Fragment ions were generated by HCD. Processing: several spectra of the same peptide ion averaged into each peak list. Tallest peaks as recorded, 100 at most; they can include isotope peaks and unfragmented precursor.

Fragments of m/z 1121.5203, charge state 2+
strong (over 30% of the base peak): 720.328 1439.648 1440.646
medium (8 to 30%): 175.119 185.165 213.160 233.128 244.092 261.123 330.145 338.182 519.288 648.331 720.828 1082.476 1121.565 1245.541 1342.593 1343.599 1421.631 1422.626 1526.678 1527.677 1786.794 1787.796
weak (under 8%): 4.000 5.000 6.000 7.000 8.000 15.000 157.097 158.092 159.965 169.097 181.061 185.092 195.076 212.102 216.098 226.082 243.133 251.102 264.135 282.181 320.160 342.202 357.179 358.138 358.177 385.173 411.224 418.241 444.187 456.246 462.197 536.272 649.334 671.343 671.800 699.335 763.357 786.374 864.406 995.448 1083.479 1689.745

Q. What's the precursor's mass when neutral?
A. 2241.026 Da = 2 × (m/z − 1.00728).

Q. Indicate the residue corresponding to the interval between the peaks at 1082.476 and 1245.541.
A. Observed 163.065, residue mass 163.063, matched to tyrosine (Y).

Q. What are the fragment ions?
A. [(175.12, "y1"), (418.24, "y4"), (519.29, "y5"), (648.33, "y6"), (763.36, "y7"), (864.41, "y8"), (995.45, "y9"), (1082.48, "y10"), (1245.54, "y11"), (1342.59, "y12"), (671.80, "y12^2"), (1439.65, "y13"), (720.33, "y13^2"), (1526.68, "y14"), (1689.75, "y15"), (1786.79, "y16"), (213.16, "b2"), (342.20, "b3"), (456.25, "b4"), (158.09, "y1-NH3"), (1421.63, "y13-H2O"), (536.27, "b5-NH3"), (699.34, "b6-NH3"), (786.37, "b7-NH3"), (185.17, "a2"), (157.10, "int SP-CO"), (185.09, "int SP"), (212.10, "int NP"), (216.10, "int EN-CO"), (226.08, "int EN-H2O"), (233.13, "int PY-CO"), (243.13, "int LE"), (244.09, "int EN"), (251.10, "int YS"), (261.12, "int PY"), (357.18, "int LEN"), (358.18, "int PPY"), (462.20, "int NPYS"), (649.33, "y6 iso1"), (720.83, "y13^2 iso1"), (1083.48, "y10 iso1"), (1343.60, "y12 iso1"), (1422.63, "y13-H2O iso1"), (1440.65, "y13 iso1"), (1527.68, "y14 iso1"), (1787.80, "y16 iso1")]

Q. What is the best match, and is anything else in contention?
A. VLENPYSPPYSMTDETGSVR (confidence 99%)

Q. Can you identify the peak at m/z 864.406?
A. m/z 864.406, ion y8, the last 8 residues (TDETGSVR), charge 1+.

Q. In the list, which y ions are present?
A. y1, y4, y5, y6, y7, y8, y9, y10, y11, y12, y13, y14, y15 and y16.

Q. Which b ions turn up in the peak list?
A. b2, b3 and b4.